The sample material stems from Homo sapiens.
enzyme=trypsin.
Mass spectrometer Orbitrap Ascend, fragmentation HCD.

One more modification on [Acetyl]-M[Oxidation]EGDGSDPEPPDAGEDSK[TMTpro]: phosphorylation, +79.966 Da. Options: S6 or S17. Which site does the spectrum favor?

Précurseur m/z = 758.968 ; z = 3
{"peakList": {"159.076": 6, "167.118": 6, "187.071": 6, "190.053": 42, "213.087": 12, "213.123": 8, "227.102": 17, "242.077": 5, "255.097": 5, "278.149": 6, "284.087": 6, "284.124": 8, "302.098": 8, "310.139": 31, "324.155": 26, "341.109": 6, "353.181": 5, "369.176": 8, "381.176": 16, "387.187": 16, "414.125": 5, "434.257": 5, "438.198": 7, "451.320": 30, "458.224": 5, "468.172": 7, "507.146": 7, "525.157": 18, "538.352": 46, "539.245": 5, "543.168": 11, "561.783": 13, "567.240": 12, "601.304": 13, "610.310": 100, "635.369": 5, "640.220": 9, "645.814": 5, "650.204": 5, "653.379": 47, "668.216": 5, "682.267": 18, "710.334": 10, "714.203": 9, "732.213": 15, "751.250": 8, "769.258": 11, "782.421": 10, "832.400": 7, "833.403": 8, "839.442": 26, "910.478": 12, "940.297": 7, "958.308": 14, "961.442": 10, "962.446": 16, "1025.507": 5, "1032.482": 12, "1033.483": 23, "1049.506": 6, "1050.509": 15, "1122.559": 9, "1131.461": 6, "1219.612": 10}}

The modification lies on S6, hence [Acetyl]-M[Oxidation]EGDGS[Phospho]DPEPPDAGEDSK[TMTpro]. S6, not S17, is consistent with y2 at 538.352, y9(2+) at 610.310 and y3 at 653.379.

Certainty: very high
Marked peaks:
610.31  y9(2+)
653.38  y3
538.35  y2
190.05  b1
310.14  PPD internal
451.32  y1
324.16  PEP internal
839.44  y5
227.10  PE internal
381.18  PPDA internal
732.21  b7-98
958.31  b9-98
601.30  y9-18(2+)
561.78  y8(2+)
567.24  PPDAGE internal
213.09  DP internal
910.48  y6
782.42  y4
1219.61  y9
1122.56  y8
284.12  PDA internal
302.10  EGD internal
438.20  PPDAG internal
187.07  EG internal
159.08  EG-28 internal
284.09  EGD-18 internal
1025.51  y7
255.10  b2-64
635.37  y3-18